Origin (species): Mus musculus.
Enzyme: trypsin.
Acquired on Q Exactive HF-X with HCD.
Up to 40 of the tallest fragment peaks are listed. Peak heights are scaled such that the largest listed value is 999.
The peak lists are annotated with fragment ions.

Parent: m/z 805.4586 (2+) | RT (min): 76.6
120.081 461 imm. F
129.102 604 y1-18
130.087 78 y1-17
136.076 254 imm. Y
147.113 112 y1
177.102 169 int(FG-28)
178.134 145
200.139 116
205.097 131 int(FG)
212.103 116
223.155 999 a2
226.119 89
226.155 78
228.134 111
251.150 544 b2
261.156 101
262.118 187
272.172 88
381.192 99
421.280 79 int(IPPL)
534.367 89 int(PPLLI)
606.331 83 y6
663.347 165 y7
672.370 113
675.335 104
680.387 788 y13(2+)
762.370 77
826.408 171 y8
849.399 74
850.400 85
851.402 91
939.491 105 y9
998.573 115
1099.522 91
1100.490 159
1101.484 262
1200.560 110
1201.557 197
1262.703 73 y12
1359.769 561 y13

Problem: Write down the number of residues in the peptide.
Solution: It has 15 residues.

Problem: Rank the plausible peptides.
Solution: HIPPLLIYGPFGTGK 99%

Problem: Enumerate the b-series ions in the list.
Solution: b2.